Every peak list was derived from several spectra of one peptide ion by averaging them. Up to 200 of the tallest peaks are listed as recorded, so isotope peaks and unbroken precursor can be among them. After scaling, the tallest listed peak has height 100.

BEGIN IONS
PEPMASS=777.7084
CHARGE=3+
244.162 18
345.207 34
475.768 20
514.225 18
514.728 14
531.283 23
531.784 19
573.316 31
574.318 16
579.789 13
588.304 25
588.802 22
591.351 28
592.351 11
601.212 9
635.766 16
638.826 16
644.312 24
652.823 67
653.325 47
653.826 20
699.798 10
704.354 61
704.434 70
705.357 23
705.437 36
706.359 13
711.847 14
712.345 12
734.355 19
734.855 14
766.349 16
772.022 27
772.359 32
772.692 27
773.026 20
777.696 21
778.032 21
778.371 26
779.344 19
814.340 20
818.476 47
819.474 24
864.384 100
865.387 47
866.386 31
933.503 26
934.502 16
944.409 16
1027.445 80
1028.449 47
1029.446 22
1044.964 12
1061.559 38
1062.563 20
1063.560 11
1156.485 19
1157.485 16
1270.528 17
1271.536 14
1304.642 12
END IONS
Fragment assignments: y2 +PK = 244.162, y3 +T = 345.207, y5 +EV = 573.316, y6 +M = 704.354, y7 +C(cam) = 864.384, y8 +Y = 1027.445, y8++ = 514.225, y9 +E = 1156.485, y10 +N = 1270.528, y10++ = 635.766, y11++ +Q = 699.798, b5 = 591.351, b6 +I = 704.434, b7 +N = 818.476, b8 +N(deam) = 933.503, b9 +Q = 1061.559, b9++ = 531.283, b10++ +N = 588.304, b11 +E = 1304.642, b11++ = 652.823, b12++ +Y = 734.355, b15++ +C(cam)ME = 944.409, b10-NH3++ = 579.789, b11-NH3++ = 644.312, parent-NH3+++ = 772.022, parent+++ = 777.696, y8++ 13C = 514.728, b9++ 13C = 531.784, y5 13C = 574.318, b10++ 13C = 588.802, b5 13C = 592.351, b11++ 13C = 653.325, b11++ 13C2 = 653.826, y6 13C = 705.357, b6 13C = 705.437, y6 13C2 = 706.359, b12++ 13C = 734.855, parent-NH3+++ 13C = 772.359, parent-NH3+++ 13C2 = 772.692, parent-NH3+++ 13C3 = 773.026, parent+++ 13C = 778.032, parent+++ 13C2 = 778.371, b7 13C = 819.474, y7 13C = 865.387, y7 13C2 = 866.386, b8 13C = 934.502, y8 13C = 1028.449, y8 13C2 = 1029.446, b9 13C = 1062.563, b9 13C2 = 1063.560, y9 13C = 1157.485, y10 13C = 1271.536
Plausible peptides:
  ILNHLINN(deam)QNEYC(cam)MEVTPK, very likely, 90%
  ILNHLIN(deam)NQNEYC(cam)MEVTPK, long shot, 5%
PTMs: deamidation on N8 and carbamidomethylation on C13 | Calculated mass: 2330.1035 Da | Share of listed intensity explained: 91% | Bonds covered: 13 of 18 | Order not shown by the fragments: I1-L5, P18-K19

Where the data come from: Taxonomy: Zea mays. These are CID spectra.